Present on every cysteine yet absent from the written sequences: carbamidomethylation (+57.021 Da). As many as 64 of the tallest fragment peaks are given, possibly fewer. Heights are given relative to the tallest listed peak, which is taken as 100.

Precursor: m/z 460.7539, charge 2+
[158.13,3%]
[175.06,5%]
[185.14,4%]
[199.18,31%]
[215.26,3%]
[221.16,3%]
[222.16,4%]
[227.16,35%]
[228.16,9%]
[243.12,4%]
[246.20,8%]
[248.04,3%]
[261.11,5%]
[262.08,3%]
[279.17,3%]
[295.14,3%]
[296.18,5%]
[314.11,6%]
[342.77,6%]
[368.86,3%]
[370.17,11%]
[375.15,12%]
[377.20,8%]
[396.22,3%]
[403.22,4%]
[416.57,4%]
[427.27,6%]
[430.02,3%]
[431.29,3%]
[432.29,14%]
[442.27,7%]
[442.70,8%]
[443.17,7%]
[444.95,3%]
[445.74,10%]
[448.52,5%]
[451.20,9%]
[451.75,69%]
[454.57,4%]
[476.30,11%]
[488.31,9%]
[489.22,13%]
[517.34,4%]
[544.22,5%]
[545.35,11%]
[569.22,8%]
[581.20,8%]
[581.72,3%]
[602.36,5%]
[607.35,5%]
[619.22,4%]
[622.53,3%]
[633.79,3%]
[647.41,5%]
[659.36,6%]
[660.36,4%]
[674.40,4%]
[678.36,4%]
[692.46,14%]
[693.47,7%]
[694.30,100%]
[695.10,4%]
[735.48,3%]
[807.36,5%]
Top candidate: ILSMVMAR
Confidence: very strong, 99%
Elemental formula: C39H73N11O10S2
Precursor error: -5.5 ppm
Backbone bonds with an ion: 7 of 7
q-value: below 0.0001
Observed mass: 919.493 Da
Stretches of unproven order: none
Ion assignments: 694.30 [y6] | 451.75 [precursor-H2O²⁺] | 227.16 [b2] | 199.18 [a2] | 476.30 [y4] | 246.20 [y2] | 377.20 [y3] | 427.27 [b4-H2O] | 607.35 [y5] | 175.06 [y1] | 647.41 [a6] | 807.36 [y7] | 296.18 [b3-H2O] | 695.10 [y6 iso1] | 158.13 [y1-NH3]

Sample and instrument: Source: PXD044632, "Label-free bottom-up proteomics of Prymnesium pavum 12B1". Source organism: Prymnesium parvum. Bottom-up label-free proteomics of the haptophyte alga Prymnesium parvum strain 12B1, aimed at finding tryptic peptides that confirm expression of the putative giant PKZILLA polyketide synthase proteins. One cell pellet was digested and injected three times as technical replicates. Sample conditions: strain: 12B1; material: lyophilized cell pellet; extract: tryptic peptides (urea/SDS lysate). Cleaved with trypsin. The instrument was Orbitrap Fusion, and the fragmentation method was CID. Expect fragment mass errors of up to 0.5 m/z.